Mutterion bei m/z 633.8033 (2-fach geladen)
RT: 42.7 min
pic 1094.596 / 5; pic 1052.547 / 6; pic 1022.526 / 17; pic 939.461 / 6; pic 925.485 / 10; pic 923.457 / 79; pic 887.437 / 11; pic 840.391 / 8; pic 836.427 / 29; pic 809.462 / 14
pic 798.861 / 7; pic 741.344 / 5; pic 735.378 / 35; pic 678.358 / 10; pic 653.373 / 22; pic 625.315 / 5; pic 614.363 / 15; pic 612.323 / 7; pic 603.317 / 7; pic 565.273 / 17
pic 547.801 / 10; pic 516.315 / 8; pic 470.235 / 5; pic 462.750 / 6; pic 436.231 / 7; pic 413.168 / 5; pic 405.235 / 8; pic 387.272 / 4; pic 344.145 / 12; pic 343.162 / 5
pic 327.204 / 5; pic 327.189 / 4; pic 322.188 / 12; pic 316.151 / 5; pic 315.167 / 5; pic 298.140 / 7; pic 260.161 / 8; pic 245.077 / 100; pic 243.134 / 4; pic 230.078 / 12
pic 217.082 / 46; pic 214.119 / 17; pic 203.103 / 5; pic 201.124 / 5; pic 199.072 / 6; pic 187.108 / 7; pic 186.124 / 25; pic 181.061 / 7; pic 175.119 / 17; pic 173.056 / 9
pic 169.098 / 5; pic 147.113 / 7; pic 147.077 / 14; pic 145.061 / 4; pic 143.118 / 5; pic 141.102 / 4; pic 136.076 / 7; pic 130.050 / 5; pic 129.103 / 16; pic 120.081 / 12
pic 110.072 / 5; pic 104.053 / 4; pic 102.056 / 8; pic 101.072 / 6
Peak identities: {"b2": 245.077, "y8": 923.457, "a2": 217.082, "y6": 735.378, "y7": 836.427, "y1": 175.119, "y4": 565.273, "y9": 1022.526, "b3": 344.145, "imm(F)": 120.081, "y2": 322.188, "y5": 678.358, "imm(E)": 102.056, "y3": 436.231, "internal VS": 187.108, "internal VS-18": 169.098, "b4-18": 413.168, "a3": 316.151, "internal IE": 243.134}
Candidates, best first:
1. DEVSTGIENFR | firm, 99%
Modifications: none | Theoretical neutral mass: 1265.5888 Da | Precursor error: +2.6 ppm | Explained intensity: 54% | Bonds covered: 9 of 10 | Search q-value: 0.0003 | Termini: one end was not made by the enzyme

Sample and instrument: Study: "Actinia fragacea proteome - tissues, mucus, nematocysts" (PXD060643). Species: Actinia fragacea. Sample conditions: extract: SDT buffer protein extract, trypsin digest. Protein cleavage by trypsin. The instrument in this experiment was Q Exactive HF; ions were fragmented by HCD.